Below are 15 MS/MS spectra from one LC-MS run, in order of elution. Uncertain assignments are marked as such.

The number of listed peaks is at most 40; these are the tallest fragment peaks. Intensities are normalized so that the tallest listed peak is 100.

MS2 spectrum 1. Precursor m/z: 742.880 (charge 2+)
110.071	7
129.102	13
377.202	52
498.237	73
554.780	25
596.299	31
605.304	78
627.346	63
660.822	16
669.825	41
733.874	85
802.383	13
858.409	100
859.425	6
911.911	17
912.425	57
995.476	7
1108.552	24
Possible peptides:
1. RMLAEAADHLTEK	0.90
Mods: none
Calculated mass: 1483.7453 Da
Precursor neutral mass: 1483.745 Da
Identified fragments:
110.071	7 "H immonium"
129.102	13 "y1-H2O"
377.202	52 "y3"
498.237	73 "b9++"
554.780	25 "b10++"
596.299	31 "b11-H2O++"
605.304	78 "b11++"
627.346	63 "y5"
660.822	16 "b12-H2O++"
669.825	41 "b12++"
733.874	85 "parent-H2O++"
802.383	13 "unknown"
858.409	100 "b8"
859.425	6 "unknown"
911.911	17 "unknown"
912.425	57 "unknown"
995.476	7 "b9"
1108.552	24 "b10"

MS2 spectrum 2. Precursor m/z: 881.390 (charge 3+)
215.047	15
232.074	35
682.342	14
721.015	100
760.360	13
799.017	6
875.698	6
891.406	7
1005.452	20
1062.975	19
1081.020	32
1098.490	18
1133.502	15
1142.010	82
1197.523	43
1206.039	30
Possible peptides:
1. AC[Carbamidomethyl]QSADIDFDGREAHSARYDTEK	0.90
Mods: carbamidomethylation on C2
Calculated mass: 2641.1463 Da
Precursor neutral mass: 2641.148 Da
Identified fragments:
215.047	15 "unknown"
232.074	35 "b2"
682.342	14 "unknown"
721.015	100 "unknown"
760.360	13 "y13++"
799.017	6 "unknown"
875.698	6 "parent-NH3+++"
891.406	7 "y15++"
1005.452	20 "y17++"
1062.975	19 "y18++"
1081.020	32 "unknown"
1098.490	18 "y19++"
1133.502	15 "y20-NH3++"
1142.010	82 "y20++"
1197.523	43 "y21-NH3++"
1206.039	30 "y21++"

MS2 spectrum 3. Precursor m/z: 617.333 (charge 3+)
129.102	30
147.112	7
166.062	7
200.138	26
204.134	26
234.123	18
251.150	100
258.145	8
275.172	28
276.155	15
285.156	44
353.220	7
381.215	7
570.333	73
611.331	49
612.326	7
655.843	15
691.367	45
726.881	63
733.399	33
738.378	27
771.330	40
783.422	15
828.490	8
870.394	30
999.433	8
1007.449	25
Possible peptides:
1. QGVIAASSGNHGQALALAGK	0.90
Mods: none
Calculated mass: 1848.9806 Da
Precursor neutral mass: 1848.977 Da
Identified fragments:
129.102	30 "y1-H2O"
147.112	7 "y1"
166.062	7 "unknown"
200.138	26 "unknown"
204.134	26 "y2"
234.123	18 "unknown"
251.150	100 "unknown"
258.145	8 "y3-NH3"
275.172	28 "y3"
276.155	15 "unknown"
285.156	44 "b3"
353.220	7 "unknown"
381.215	7 "b4-NH3"
570.333	73 "unknown"
611.331	49 "parent-H2O+++"
612.326	7 "y13++"
655.843	15 "y14++"
691.367	45 "y15++"
726.881	63 "y16++"
733.399	33 "unknown"
738.378	27 "unknown"
771.330	40 "unknown"
783.422	15 "y17++"
828.490	8 "y9"
870.394	30 "unknown"
999.433	8 "unknown"
1007.449	25 "unknown"

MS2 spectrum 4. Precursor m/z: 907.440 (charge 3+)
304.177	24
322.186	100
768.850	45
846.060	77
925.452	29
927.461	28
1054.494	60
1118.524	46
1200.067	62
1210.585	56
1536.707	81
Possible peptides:
1. AIHYSNAGIKEPNDGVESYSLHYR	0.90
Mods: none
Calculated mass: 2719.2990 Da
Precursor neutral mass: 2719.298 Da
Identified fragments:
304.177	24 "b3-H2O"
322.186	100 "b3"
768.850	45 "y13++"
846.060	77 "y22+++"
925.452	29 "y7"
927.461	28 "b9"
1054.494	60 "y8"
1118.524	46 "y20++"
1200.067	62 "y21++"
1210.585	56 "y10"
1536.707	81 "y13"

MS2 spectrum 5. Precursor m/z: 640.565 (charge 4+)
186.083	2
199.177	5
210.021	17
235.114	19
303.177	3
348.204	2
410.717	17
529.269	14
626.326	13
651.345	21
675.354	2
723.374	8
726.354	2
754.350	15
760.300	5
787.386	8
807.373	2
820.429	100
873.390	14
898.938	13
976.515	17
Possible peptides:
1. GQNDKGC[Carbamidomethyl]LIYNEPHIPPPPEQR	0.90
Mods: carbamidomethylation on C7
Calculated mass: 2558.2336 Da
Precursor neutral mass: 2558.231 Da
Identified fragments:
186.083	2 "b2"
199.177	5 "unknown"
210.021	17 "unknown"
235.114	19 "unknown"
303.177	3 "y2"
348.204	2 "int. PHI"
410.717	17 "y7++"
529.269	14 "y4"
626.326	13 "y5"
651.345	21 "unknown"
675.354	2 "unknown"
723.374	8 "y6"
726.354	2 "unknown"
754.350	15 "unknown"
760.300	5 "b7"
787.386	8 "y13++"
807.373	2 "unknown"
820.429	100 "y7"
873.390	14 "b8"
898.938	13 "unknown"
976.515	17 "unknown"

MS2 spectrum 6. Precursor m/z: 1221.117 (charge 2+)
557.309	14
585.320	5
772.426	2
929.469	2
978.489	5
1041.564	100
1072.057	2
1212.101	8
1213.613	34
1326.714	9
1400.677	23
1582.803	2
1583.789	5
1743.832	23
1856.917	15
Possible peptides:
1. LGESVVIC[Carbamidomethyl]EQIGDPATSKGPVER	0.90
Mods: carbamidomethylation on C8
Calculated mass: 2440.2268 Da
Precursor neutral mass: 2440.219 Da
Identified fragments:
557.309	14 "y5"
585.320	5 "b6"
772.426	2 "y7"
929.469	2 "unknown"
978.489	5 "y18++"
1041.564	100 "y10"
1072.057	2 "unknown"
1212.101	8 "parent-H2O++"
1213.613	34 "y12"
1326.714	9 "y13"
1400.677	23 "b13"
1582.803	2 "unknown"
1583.789	5 "y15"
1743.832	23 "y16"
1856.917	15 "y17"

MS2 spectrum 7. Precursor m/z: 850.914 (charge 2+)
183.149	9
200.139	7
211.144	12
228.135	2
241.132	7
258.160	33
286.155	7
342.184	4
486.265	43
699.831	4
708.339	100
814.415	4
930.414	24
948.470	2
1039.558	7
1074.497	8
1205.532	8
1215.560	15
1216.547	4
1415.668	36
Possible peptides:
1. WVPLMMEGRDPNQK	0.90
Mods: none
Calculated mass: 1699.8174 Da
Precursor neutral mass: 1699.813 Da
Identified fragments:
183.149	9 "int. PL-CO"
200.139	7 "unknown"
211.144	12 "int. PL"
228.135	2 "unknown"
241.132	7 "unknown"
258.160	33 "a2"
286.155	7 "b2"
342.184	4 "int. PLM"
486.265	43 "y4"
699.831	4 "y12-NH3++"
708.339	100 "y12++"
814.415	4 "y7"
930.414	24 "unknown"
948.470	2 "unknown"
1039.558	7 "unknown"
1074.497	8 "y9"
1205.532	8 "y10"
1215.560	15 "b10"
1216.547	4 "unknown"
1415.668	36 "y12"

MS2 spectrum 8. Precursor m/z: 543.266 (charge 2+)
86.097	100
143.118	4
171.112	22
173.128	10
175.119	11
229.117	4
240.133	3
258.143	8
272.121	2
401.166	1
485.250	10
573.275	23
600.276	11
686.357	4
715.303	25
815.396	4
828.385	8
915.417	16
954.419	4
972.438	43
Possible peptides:
1. IGSLDDFYR	0.99
Mods: none
Calculated mass: 1084.5189 Da
Precursor neutral mass: 1084.517 Da
Identified fragments:
86.097	100 "L/I immonium"
143.118	4 "a2"
171.112	22 "b2"
173.128	10 "unknown"
175.119	11 "y1"
229.117	4 "int. LD"
240.133	3 "b3-H2O"
258.143	8 "b3"
272.121	2 "unknown"
401.166	1 "unknown"
485.250	10 "y3"
573.275	23 "unknown"
600.276	11 "y4"
686.357	4 "unknown"
715.303	25 "y5"
815.396	4 "unknown"
828.385	8 "y6"
915.417	16 "y7"
954.419	4 "unknown"
972.438	43 "y8"

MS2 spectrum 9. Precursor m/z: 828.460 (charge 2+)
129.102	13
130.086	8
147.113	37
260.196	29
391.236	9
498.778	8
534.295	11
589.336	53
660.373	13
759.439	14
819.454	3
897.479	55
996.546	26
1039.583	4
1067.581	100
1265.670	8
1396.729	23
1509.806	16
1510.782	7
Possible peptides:
1. VREGGVLADVAPTMLK	0.90
Mods: none
Calculated mass: 1654.9076 Da
Precursor neutral mass: 1654.905 Da
Identified fragments:
129.102	13 "y1-H2O"
130.086	8 "y1-NH3"
147.113	37 "y1"
260.196	29 "y2"
391.236	9 "y3"
498.778	8 "b10++"
534.295	11 "b11++"
589.336	53 "y5"
660.373	13 "y6"
759.439	14 "y7"
819.454	3 "parent-H2O++"
897.479	55 "b9"
996.546	26 "b10"
1039.583	4 "a11"
1067.581	100 "b11"
1265.670	8 "unknown"
1396.729	23 "b14"
1509.806	16 "b15"
1510.782	7 "unknown"

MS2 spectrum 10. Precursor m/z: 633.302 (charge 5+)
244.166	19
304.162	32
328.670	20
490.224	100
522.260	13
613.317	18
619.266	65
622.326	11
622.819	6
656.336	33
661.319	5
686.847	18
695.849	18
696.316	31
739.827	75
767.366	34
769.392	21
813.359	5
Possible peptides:
1. IAETEKYAHVTFFFSGGREEPFEGEER	0.90
Mods: none
Calculated mass: 3161.4730 Da
Precursor neutral mass: 3161.474 Da
Identified fragments:
244.166	19 "unknown"
304.162	32 "y2"
328.670	20 "unknown"
490.224	100 "y4"
522.260	13 "b9++"
613.317	18 "b11-H2O++"
619.266	65 "y5"
622.326	11 "b11++"
622.819	6 "unknown"
656.336	33 "unknown"
661.319	5 "unknown"
686.847	18 "b12-H2O++"
695.849	18 "b12++"
696.316	31 "y12++"
739.827	75 "y13++"
767.366	34 "b20+++"
769.392	21 "b13++"
813.359	5 "y14++"

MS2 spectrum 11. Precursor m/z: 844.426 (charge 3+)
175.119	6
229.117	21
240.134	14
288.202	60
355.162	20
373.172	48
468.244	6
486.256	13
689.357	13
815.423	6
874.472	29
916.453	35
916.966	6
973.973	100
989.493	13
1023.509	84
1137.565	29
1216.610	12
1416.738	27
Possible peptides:
1. GSIDLVDSDNVSLNLDGKGTQDLR	0.99
Mods: none
Calculated mass: 2530.2511 Da
Precursor neutral mass: 2530.256 Da
Identified fragments:
175.119	6 "y1"
229.117	21 "int. ID"
240.134	14 "b3-H2O"
288.202	60 "y2"
355.162	20 "b4-H2O"
373.172	48 "b4"
468.244	6 "b5-H2O"
486.256	13 "b5"
689.357	13 "y6"
815.423	6 "y15++"
874.472	29 "y8"
916.453	35 "y17++"
916.966	6 "unknown"
973.973	100 "y18++"
989.493	13 "y9"
1023.509	84 "y19++"
1137.565	29 "y21++"
1216.610	12 "y11"
1416.738	27 "y13"

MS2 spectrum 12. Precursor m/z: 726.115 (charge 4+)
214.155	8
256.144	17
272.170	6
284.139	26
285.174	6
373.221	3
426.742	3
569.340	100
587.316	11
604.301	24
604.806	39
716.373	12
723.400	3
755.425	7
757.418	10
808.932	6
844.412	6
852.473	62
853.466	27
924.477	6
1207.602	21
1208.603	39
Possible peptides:
1. LLKHEGDQSWTYTQFNTPWPVTPR	0.90
Mods: none
Calculated mass: 2900.4246 Da
Precursor neutral mass: 2900.431 Da
Identified fragments:
214.155	8 "unknown"
256.144	17 "int. PW-CO"
272.170	6 "y2"
284.139	26 "int. PW"
285.174	6 "y5++"
373.221	3 "y3"
426.742	3 "y7++"
569.340	100 "y5"
587.316	11 "unknown"
604.301	24 "unknown"
604.806	39 "unknown"
716.373	12 "unknown"
723.400	3 "unknown"
755.425	7 "y6"
757.418	10 "unknown"
808.932	6 "unknown"
844.412	6 "b14++"
852.473	62 "y7"
853.466	27 "unknown"
924.477	6 "unknown"
1207.602	21 "unknown"
1208.603	39 "unknown"

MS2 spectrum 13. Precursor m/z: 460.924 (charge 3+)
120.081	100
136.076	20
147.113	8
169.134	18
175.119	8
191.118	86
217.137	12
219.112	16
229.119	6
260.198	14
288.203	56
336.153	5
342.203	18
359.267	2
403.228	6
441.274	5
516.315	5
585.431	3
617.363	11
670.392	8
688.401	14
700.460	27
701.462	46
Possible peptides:
1. LMTAYIATLDIR	0.99
Mods: none
Calculated mass: 1379.7483 Da
Precursor neutral mass: 1379.750 Da
Identified fragments:
120.081	100 "unknown"
136.076	20 "Y immonium"
147.113	8 "unknown"
169.134	18 "unknown"
175.119	8 "y1"
191.118	86 "unknown"
217.137	12 "a2"
219.112	16 "unknown"
229.119	6 "unknown"
260.198	14 "unknown"
288.203	56 "y2"
336.153	5 "int. TAY"
342.203	18 "int. LDI"
359.267	2 "unknown"
403.228	6 "y3"
441.274	5 "unknown"
516.315	5 "y4"
585.431	3 "unknown"
617.363	11 "y5"
670.392	8 "y6-H2O"
688.401	14 "y6"
700.460	27 "unknown"
701.462	46 "unknown"

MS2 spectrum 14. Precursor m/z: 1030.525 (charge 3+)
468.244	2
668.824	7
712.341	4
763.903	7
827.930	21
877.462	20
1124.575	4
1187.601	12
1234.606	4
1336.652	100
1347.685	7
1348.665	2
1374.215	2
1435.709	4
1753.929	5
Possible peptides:
1. SKQPDRLFSQPLEQVPDFVFNEDVVR	0.60
2. anything else	0.40
Precursor neutral mass: 3088.553 Da
Identified fragments:
468.244	2 "int. QPLE"
668.824	7 "y11++"
712.341	4 "unknown"
763.903	7 "b13++"
827.930	21 "b14++"
877.462	20 "b15++"
1124.575	4 "y9"
1187.601	12 "b10"
1234.606	4 "unknown"
1336.652	100 "y11"
1347.685	7 "unknown"
1348.665	2 "unknown"
1374.215	2 "unknown"
1435.709	4 "y12"
1753.929	5 "b15"

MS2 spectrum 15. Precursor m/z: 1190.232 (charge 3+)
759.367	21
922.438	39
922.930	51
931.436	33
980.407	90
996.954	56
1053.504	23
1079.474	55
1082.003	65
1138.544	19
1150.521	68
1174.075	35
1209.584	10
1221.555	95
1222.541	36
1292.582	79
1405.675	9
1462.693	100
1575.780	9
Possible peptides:
1. AAFEHAQAHQQLANWSAMLGLAAAVSQDDTMQR at M+1	0.90
Mods: none
Calculated mass: 3566.6783 Da
Precursor neutral mass: 3567.674 Da (M+1 peak)
Identified fragments:
759.367	21 "b14++"
922.438	39 "b17-H2O++"
922.930	51 "b17-NH3++"
931.436	33 "b17++"
980.407	90 "y8"
996.954	56 "b18++"
1053.504	23 "b19++"
1079.474	55 "y9"
1082.003	65 "b20++"
1138.544	19 "b21++"
1150.521	68 "y10"
1174.075	35 "b22++"
1209.584	10 "b23++"
1221.555	95 "y11"
1222.541	36 "unknown"
1292.582	79 "y12"
1405.675	9 "y13"
1462.693	100 "y14"
1575.780	9 "y15"

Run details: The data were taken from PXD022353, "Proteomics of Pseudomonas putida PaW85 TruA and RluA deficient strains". The sample was taken from Pseudomonas putida KT2440. Sample details: strain: PaW85 (KT2440 isogenic); material: whole cells; genotype: wild type; medium: M9 glucose + casamino acids; time: mid-log phase. The proteins had been digested by trypsin. Note that the instrument was LTQ Orbitrap XL.